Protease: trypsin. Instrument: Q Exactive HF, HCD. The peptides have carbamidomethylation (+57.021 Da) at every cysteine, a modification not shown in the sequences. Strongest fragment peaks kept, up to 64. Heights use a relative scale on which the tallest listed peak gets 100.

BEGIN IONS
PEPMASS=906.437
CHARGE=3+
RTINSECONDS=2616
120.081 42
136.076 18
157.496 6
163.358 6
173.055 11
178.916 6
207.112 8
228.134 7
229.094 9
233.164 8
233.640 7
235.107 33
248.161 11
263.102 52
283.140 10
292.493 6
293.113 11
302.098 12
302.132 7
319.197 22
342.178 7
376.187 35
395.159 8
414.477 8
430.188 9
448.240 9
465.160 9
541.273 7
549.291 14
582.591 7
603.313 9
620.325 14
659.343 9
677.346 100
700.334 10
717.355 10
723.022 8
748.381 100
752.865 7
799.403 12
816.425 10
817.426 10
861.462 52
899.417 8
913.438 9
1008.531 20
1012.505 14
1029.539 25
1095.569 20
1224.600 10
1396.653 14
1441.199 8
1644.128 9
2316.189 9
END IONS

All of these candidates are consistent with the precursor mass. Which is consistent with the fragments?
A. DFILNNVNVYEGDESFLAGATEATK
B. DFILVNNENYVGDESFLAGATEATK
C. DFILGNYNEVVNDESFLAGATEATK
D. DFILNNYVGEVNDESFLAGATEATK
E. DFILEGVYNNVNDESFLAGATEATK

Select A (DFILNNVNVYEGDESFLAGATEATK). Series b and y, matched ions: 18 for A, 15 for B, 13 for C, 15 for D and 13 for E.

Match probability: 0.99
Ion assignments: 677.346: y_7 | 748.381: y_8 | 263.102: b_2 | 861.462: y_9 | 120.081: imm(F) | 376.187: b_3 | 235.107: a_2 | 1029.539: b_9 | 319.197: y_3 | 1008.531: y_10 | 1095.569: y_11 | 136.076: imm(Y) | 549.291: y_5 | 620.325: y_6 | 1396.653: y_14 | 1012.505: b_9-NH3 | 799.403: b_7-NH3 | 302.098: internal-EGD | 173.055: internal-GD | 248.161: y_2 | 293.113: internal-YE | 1224.600: y_12 | 817.426: b_7 iso1 | 700.334: b_6-NH3 | 717.355: b_6 | 816.425: b_7 | 603.313: b_5 | 913.438: b_8-NH3 | 448.240: y_4 | 659.343: y_7-H2O | 229.094: internal-NN | 465.160: internal-YEGD | 302.132: internal-ATE | 342.178: internal-LNN | 228.134: internal-LN